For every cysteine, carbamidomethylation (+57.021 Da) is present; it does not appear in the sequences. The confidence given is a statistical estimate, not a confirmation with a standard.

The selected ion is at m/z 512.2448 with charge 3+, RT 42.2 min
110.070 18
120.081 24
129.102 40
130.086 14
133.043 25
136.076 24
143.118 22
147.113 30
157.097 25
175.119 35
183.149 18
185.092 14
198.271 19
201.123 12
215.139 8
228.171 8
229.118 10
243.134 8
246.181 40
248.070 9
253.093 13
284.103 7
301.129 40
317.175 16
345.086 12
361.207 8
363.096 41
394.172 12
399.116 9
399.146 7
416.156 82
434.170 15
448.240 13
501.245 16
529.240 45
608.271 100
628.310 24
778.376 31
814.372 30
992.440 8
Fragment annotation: y1 at 147.113, y2 at 246.181, y3 at 361.207, y4 at 448.240, y5 at 608.271, y7 at 778.376, b2 at 301.129, b3 at 416.156, b4 at 529.240, b5 at 628.310, b7 at 814.372, y1-H2O at 129.102, y1-NH3 at 130.086, y2-H2O at 228.171, a4 at 501.245, internal DI-CO at 201.123, internal DI at 229.118, internal CS at 248.070, internal HD at 253.093, internal CSD-H2O at 345.086, internal CSD at 363.096, imm(H) at 110.070, imm(C(cam)) at 133.043, imm(Y) at 136.076
Interpretation: YHDIVEGICSDVK
Confidence in the match: confident
PTMs: only the fixed ones | Chemical formula: C66H103N17O23S | Share of listed intensity explained: 73% | Bonds covered: 11 of 12 | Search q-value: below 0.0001 | Order taken from the database: Y1-H2

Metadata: The analysed material came from Schistosoma mansoni. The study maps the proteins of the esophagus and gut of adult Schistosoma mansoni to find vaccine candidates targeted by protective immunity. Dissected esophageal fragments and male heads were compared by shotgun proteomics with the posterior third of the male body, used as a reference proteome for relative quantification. Sample conditions: material: esophageal fragment; time: adult, 45 days after mouse infection. Digestion of the proteins employed trypsin.